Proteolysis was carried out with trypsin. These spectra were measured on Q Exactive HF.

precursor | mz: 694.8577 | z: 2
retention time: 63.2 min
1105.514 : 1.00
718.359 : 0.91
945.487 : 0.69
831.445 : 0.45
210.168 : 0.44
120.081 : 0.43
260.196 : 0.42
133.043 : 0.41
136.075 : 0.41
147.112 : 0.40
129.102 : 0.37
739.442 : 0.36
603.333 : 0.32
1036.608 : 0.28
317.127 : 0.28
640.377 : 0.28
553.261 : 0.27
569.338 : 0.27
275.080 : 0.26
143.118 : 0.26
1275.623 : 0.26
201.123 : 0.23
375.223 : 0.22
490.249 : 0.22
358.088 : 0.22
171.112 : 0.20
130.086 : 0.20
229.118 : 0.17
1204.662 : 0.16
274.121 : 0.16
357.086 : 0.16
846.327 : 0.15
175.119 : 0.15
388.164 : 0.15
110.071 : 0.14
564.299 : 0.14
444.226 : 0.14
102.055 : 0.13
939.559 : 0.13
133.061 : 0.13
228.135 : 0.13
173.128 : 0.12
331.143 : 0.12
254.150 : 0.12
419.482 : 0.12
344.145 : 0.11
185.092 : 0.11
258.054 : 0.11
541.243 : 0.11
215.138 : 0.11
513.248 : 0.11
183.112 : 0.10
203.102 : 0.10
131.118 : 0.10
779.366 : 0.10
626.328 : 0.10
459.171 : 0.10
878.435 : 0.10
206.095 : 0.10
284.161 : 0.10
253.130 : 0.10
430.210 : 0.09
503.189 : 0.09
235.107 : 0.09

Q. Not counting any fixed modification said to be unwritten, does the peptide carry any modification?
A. Yes: carbamidomethylation on C4.

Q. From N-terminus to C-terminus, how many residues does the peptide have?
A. Residue count: 12.

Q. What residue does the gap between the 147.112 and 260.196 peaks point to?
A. gap=113.084; residue=leucine or isoleucine (L/I); residue mass=113.084

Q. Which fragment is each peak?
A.
ion	m/z
y1 +K	147.11
y2 +L	260.20
y3 +D	375.22
y4 +D	490.25
y5 +L	603.33
y6 +D	718.36
y7 +I	831.45
y8 +N	945.49
y9 +C[+57.0215]	1105.51
y9++	553.26
y11 +GI	1275.62
b2 +LG	171.11
b4 +IC[+57.0215]	444.23
y1-H2O	129.10
y1-NH3	130.09
b5-NH3	541.24
a2	143.12
ID-CO internal	201.12
NI internal	228.14
ID internal	229.12
IC[+57.0215] internal	274.12
C[+57.0215]N internal	275.08
GIC[+57.0215] internal	331.14
DLD internal	344.15
IC[+57.0215]N internal	388.16
DLDD internal	459.17
C[+57.0215]NID internal	503.19
imm. C(cam)	133.04

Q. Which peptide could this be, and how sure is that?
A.
1) LGIC[+57.0215]NIDLDDLK (very strong, 99%)

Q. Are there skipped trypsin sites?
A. It has none.

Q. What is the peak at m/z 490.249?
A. What appears at m/z 490.249 is y4, namely the last 4 residues (DDLK), charge 1+.